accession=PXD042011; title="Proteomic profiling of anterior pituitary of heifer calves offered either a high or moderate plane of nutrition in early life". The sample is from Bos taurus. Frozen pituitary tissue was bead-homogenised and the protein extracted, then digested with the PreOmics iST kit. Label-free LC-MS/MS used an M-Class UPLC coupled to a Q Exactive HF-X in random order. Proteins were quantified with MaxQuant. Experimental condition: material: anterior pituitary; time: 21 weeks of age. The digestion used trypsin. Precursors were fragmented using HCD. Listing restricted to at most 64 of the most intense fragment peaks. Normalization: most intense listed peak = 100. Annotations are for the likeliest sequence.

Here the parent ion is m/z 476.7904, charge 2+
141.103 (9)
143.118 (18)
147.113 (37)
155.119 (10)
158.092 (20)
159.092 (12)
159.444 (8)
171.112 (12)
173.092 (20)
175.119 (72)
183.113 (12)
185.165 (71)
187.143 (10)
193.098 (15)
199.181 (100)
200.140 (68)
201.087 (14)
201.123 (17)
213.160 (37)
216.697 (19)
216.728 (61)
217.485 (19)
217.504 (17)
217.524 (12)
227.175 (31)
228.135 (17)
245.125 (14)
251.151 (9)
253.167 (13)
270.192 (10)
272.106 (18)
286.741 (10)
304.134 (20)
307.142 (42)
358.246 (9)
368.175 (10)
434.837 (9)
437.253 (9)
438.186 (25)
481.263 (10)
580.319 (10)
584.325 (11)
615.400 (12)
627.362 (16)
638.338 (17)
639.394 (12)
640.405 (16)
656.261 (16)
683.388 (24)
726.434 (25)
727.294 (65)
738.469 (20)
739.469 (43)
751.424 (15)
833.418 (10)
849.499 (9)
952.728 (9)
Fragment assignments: 158.092 (y_1-NH3); 175.119 (y_1); 253.167 (b_2-NH3); 270.192 (b_2); 437.253 (y_3); 584.325 (y_4); 615.400 (b_5); 683.388 (y_5)
Candidates:
* LRVFVYR, 0.90
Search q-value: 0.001; Measured neutral mass: 951.566 Da; Order taken from the database: L1-R2